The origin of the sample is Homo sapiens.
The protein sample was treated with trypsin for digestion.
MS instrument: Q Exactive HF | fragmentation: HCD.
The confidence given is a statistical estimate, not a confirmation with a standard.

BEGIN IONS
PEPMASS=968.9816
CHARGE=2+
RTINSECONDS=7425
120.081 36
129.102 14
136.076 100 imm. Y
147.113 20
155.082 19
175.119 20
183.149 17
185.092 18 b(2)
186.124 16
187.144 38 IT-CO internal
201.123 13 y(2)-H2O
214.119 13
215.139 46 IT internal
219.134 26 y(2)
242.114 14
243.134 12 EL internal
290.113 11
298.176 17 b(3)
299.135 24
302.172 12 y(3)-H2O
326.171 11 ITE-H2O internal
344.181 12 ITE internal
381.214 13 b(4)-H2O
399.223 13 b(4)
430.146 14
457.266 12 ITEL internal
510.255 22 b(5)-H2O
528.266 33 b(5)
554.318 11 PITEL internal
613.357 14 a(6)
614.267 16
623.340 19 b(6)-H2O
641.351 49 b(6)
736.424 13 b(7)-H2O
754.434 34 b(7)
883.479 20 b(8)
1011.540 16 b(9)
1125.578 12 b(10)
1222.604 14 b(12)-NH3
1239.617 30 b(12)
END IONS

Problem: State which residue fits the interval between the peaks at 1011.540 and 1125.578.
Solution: The distance between the peaks is 114.038, which fits the residue mass of asparagine (N), 114.043.

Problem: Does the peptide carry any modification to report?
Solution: Negative.

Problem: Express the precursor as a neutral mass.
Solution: With 1.00728 as the proton mass, (m/z − 1.00728) × 2 = 1935.949 Da.

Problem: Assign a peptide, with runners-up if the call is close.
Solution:
* SPITELLEQNGGYGSATLS - 0.99

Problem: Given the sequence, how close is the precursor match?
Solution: The deviation from the calculated m/z of 968.9786 is +3.1 ppm.

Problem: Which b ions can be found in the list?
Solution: b2, b3, b4, b5, b6, b7, b8, b9, b10 and b12.

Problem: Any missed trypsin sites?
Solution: It has none.

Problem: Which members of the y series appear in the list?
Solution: y2.